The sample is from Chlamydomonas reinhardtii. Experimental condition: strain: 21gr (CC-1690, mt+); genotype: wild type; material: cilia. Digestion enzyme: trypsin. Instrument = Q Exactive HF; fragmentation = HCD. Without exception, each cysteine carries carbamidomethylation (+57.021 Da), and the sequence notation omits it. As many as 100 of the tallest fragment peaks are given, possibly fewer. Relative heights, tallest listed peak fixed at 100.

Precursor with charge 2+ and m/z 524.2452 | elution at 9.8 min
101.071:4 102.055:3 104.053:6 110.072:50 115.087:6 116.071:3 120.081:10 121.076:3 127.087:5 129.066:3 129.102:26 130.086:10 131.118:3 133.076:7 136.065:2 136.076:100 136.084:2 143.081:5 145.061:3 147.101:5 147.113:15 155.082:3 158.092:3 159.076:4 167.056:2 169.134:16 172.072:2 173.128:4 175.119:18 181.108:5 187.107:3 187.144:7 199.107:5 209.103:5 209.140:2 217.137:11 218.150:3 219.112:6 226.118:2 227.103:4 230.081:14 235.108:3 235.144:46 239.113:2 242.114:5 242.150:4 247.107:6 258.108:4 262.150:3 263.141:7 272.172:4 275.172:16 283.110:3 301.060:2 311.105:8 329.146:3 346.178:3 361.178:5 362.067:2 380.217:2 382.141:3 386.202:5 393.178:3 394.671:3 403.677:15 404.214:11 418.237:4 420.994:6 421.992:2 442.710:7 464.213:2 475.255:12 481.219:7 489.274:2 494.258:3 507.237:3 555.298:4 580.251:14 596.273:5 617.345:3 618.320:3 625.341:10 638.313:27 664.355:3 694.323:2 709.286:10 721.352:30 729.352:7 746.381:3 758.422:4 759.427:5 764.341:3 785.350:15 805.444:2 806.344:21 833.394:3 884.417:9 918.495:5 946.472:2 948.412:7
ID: VYM[+15.9949]YAEGAK
Assignment confidence: 99%
Modified residues: oxidation on M3 | Chemical formula: C47H70N10O15S | Error: +1.5 ppm | Intensity explained: 46% | Backbone bonds with an ion: 8 of 8 | Taxon: Chlamydomonas reinhardtii | Neutral mass: 1046.476 Da | Order not shown by the fragments: none
Peak annotations: {"102.055": "immonium E", "104.053": "immonium M", "129.102": "y1-H2O", "130.086": "y1-NH3", "136.076": "immonium Y", "147.113": "y1", "218.150": "y2", "235.144": "a2", "258.108": "int(AEG)", "263.141": "b2", "275.172": "y3", "329.146": "int(AEGA)", "346.178": "b3-CH4SO", "361.178": "y7-CH4SO++", "382.141": "int(M[+15.9949]YA)", "386.202": "y4-H2O", "393.178": "y7++", "404.214": "y4", "475.255": "y5", "638.313": "y6", "721.352": "y7-CH4SO", "785.350": "y7", "884.417": "y8-CH4SO", "948.412": "y8"}